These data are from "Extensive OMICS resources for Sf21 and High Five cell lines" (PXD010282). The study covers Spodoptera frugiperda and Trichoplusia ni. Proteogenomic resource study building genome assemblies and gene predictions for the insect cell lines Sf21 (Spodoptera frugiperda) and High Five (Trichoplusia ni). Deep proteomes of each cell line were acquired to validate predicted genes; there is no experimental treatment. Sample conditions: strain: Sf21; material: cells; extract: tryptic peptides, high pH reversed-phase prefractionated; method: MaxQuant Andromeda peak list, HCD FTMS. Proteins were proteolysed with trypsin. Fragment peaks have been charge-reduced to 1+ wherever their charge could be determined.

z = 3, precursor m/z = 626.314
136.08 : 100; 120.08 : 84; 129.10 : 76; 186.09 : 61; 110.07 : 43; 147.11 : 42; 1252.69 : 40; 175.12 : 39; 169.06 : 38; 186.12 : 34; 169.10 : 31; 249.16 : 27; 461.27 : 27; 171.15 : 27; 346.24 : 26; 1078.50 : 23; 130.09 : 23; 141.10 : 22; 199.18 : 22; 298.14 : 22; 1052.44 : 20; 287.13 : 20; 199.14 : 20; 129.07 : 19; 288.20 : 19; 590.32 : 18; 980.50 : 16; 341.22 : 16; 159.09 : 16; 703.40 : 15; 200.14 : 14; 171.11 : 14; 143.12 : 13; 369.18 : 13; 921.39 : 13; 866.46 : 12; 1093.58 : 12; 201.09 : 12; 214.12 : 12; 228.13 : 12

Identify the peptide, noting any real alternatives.
GQTPAEAELNYLEN[Deamidated]AKK
Confidence: 99%

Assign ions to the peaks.
129.10,y1-H2O
130.09,y1-NH3
136.08,imm Y
147.11,y1
169.06,b2-NH3
186.09,b2
287.13,b3
298.14,internal PAE
346.24,y3
369.18,internal PAEA
461.27,y4
590.32,y5
703.40,y6
866.46,y7
980.50,y8
1093.58,y9